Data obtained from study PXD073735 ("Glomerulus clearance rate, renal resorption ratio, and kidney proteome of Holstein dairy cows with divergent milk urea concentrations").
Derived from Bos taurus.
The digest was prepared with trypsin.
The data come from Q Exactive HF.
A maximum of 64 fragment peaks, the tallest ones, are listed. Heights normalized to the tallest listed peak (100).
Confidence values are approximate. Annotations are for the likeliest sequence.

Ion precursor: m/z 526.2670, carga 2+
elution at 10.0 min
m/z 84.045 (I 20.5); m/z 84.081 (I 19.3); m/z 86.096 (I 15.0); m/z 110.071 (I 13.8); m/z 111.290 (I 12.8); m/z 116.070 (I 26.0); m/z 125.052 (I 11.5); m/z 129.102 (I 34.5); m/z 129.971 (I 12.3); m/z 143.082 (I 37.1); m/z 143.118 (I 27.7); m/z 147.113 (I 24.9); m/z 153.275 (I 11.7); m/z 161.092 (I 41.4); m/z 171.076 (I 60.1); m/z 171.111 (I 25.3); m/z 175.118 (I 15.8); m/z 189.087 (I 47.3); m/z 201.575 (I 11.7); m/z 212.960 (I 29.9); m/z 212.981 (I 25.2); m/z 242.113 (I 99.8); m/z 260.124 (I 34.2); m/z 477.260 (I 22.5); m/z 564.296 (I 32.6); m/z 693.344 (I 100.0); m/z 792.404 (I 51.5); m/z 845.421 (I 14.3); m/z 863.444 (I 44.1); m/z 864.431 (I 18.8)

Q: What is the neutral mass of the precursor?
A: The neutral mass is 1050.519 Da, from (m/z − 1.00728) × 2.

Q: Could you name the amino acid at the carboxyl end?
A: K, that is, lysine.

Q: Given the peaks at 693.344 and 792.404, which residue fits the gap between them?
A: The gap equals 99.060 and corresponds to valine (V), which has a residue mass of 99.068.

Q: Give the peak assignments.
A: 693.344 [y7], 242.113 [b3-H2O], 171.076 [b2-H2O], 792.404 [y8], 189.087 [b2], 863.444 [y9], 161.092 [a2], 129.102 [y1-H2O], 260.124 [b3], 564.296 [y6], 143.118 [int(AV-CO)], 171.111 [int(AV)], 147.113 [y1], 477.260 [y5], 84.045 [immonium E-H2O], 84.081 [immonium K-NH3], 845.421 [y9-H2O]

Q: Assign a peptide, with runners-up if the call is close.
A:
* STAVESTGTAK, 99%

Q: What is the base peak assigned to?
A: That peak, m/z 693.344, is y7: the last 7 residues (ESTGTAK), charge 1+.

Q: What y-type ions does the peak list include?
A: y1, y5, y6, y7, y8 and y9.

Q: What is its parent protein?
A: Major vault protein (MVP, Q3SYU9), residues 713 to 723.